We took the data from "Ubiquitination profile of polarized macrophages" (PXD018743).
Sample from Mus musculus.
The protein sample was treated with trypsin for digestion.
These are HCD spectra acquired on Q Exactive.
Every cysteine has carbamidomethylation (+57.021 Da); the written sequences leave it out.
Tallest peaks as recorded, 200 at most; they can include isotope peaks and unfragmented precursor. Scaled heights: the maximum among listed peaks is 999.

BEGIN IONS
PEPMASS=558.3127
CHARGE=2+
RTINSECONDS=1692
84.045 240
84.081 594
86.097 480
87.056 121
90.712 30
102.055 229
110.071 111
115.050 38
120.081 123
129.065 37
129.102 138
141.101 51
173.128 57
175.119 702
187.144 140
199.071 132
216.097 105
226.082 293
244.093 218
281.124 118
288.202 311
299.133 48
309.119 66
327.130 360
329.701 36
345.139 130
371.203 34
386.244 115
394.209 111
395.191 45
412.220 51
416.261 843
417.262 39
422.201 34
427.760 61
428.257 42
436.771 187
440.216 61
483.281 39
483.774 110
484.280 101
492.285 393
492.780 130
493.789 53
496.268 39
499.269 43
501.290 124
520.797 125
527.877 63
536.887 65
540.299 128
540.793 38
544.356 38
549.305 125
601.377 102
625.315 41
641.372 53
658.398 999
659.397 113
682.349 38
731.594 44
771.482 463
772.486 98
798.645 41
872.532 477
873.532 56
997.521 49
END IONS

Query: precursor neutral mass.
That works out to 1114.611 Da: (m/z − 1.00728) × 2.

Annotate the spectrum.
84.045 → imm(E-H2O)
86.097 → imm(L/I)
87.056 → imm(N)
102.055 → a1
175.119 → y1
216.097 → a2
226.082 → b2-H2O
244.093 → b2
288.202 → y2
327.130 → b3-H2O
329.701 → y4++
345.139 → b3
371.203 → int K(+114.04)Q
386.244 → y5++
416.261 → y3
417.262 → y3 isotope
427.760 → y6-H2O++
428.257 → y6-NH3++
436.771 → y6++
440.216 → b4-H2O
549.305 → precursor-H2O++
641.372 → y4-NH3
658.398 → y4
659.397 → y4 isotope
682.349 → b5-H2O
771.482 → y5
772.486 → y5 isotope
872.532 → y6
873.532 → y6 isotope

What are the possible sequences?
ENTLK(+114.04)QIR, probability 0.99

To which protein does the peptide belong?
RIKEN cDNA 9930111J21 gene 1 (9930111J21Rik1, Q5SVP0), residues 205 to 212 (shared; other genes: 1).